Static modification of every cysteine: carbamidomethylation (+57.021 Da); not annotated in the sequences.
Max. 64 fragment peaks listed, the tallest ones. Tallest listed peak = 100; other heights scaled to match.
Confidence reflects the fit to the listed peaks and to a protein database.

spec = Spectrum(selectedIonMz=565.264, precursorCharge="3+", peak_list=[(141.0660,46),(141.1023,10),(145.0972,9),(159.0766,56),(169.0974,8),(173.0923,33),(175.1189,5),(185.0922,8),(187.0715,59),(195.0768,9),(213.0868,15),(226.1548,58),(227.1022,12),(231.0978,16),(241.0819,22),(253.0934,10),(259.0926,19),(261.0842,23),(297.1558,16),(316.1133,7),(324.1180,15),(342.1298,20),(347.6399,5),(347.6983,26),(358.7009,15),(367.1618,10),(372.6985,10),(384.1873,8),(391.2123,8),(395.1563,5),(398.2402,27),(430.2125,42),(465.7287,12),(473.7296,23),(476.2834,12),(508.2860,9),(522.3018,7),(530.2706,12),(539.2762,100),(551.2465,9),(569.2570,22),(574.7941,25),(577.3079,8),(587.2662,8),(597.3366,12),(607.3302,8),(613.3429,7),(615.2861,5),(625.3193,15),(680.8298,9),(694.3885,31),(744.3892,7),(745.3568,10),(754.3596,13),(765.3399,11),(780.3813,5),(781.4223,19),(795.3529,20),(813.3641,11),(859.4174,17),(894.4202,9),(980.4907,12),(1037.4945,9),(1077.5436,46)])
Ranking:
1. GEEETAPGPRQAHDSL (confidence 90%)
Elemental formula: C69H108N22O28
Intensity explained: 32%
Bond coverage: 6 of 15
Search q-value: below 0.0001
From protein: Protein tweety homolog 3 (Ttyh3, Q6P5F7)
Location: 423-438
Neutral mass: 1692.770 Da
Residues the ladder does not order: G1-E2, G8-L16
Ion assignments: y9 980.4907; y10 +P 1077.5436; y10^2+ 539.2762; y11^2+ +A 574.7941; y12^2+ +T 625.3193; y14^2+ +EE 754.3596; b2 +GE 187.0715; b3 +E 316.1133; y10-18^2+ 530.2706; y13-18^2+ 680.8298; y14-18^2+ 745.3568; a2 159.0766; int PGPRQA 607.3302

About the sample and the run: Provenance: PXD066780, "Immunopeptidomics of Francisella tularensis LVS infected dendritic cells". The peptides under study were measured in the absence of a protease digestion step. Spectrometer: Q Exactive.